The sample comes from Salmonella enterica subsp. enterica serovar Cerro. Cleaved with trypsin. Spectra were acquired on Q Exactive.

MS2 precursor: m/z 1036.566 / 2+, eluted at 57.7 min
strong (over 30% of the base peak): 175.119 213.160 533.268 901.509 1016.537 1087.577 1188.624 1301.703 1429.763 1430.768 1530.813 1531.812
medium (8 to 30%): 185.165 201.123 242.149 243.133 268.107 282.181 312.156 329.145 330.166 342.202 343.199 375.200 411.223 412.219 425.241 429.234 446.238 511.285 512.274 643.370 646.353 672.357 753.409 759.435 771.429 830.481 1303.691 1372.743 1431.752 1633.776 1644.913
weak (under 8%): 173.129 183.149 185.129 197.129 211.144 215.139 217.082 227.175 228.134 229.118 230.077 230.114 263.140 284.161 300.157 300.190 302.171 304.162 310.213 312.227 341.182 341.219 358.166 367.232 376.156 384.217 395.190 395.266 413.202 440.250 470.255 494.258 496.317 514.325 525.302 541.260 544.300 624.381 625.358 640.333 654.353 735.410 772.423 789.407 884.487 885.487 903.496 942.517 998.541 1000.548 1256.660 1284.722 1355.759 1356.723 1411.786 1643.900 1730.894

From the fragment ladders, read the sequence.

The uncharged mass of the precursor at m/z 1036.566 (2+) is 2071.117 Da.

Reading the y ions from the C-terminus, with water plus a proton (19.018) as the start:
y1 175.119: +156.101 = R
y2 304.162: +129.043 = E
y3 375.200: +71.038 = A
y4 446.238: +71.038 = A
y5 533.268: +87.030 = S
y6 646.353: +113.085 = L/I
y7 759.435: +113.082 = L/I
y8 830.481: +71.046 = A
y9 901.509: +71.028 = A
y10 1016.537: +115.028 = D
y11 1087.577: +71.040 = A
y12 1188.624: +101.047 = T
y13 1301.703: +113.079 = L/I
y14 1372.743: +71.040 = A
y15 1429.763: +57.020 = G
y16 1530.813: +101.050 = T
y17 1643.900: +113.087 = L/I
What remains between the final y ion and the whole peptide (MH+)? 428.22 = an open gap

b series (read from the N-terminus; start 1.007, a proton):
b2 213.160: +212.153 = a gap consistent with L/I + V
b3 342.202: +129.042 = E
b4 429.234: +87.032 = S
b6 643.370: +214.136 = a gap consistent with L/I + T
b? 771.429: +128.059 = a gap consistent with Q, or A + G

So far the sequence reads (212.153 Da)ESLTGALTADAALLSAAER, with masses in place of the unread parts. L = Leu or Ile.

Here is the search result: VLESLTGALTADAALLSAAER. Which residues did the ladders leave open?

- VL: calculated 212.152, observed 212.153
Its calculated mass is 2071.116 Da, and the precursor gives 2071.117.

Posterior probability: 0.99
Matched peaks: 175.12 [y1], 304.16 [y2], 375.20 [y3], 446.24 [y4], 533.27 [y5], 646.35 [y6], 759.44 [y7], 830.48 [y8], 901.51 [y9], 1016.54 [y10], 1087.58 [y11], 1188.62 [y12], 1301.70 [y13], 1372.74 [y14], 1429.76 [y15], 1530.81 [y16], 1643.90 [y17], 213.16 [b2], 342.20 [b3], 429.23 [b4], 643.37 [b6], 771.43 [b8], 884.49 [y9-17], 411.22 [b4-18], 625.36 [b6-18], 753.41 [b8-18], 185.17 [a2], 173.13 [int(SL-28)], 185.13 [int(AL)], 197.13 [int(LT-18)], 201.12 [int(SL)], 215.14 [int(LT)], 217.08 [int(ES)], 227.18 [int(LL)], 230.11 [int(TGA)], 242.15 [int(GAL)], 243.13 [int(LE)], 284.16 [int(SLT-18)], 302.17 [int(SLT)], 312.16 [int(LES-18)], 329.15 [int(ADAA)], 330.17 [int(LES)], 343.20 [int(LTGA)], 885.49 [y9-17 iso1], 1430.77 [y15 iso1], 1531.81 [y16 iso1]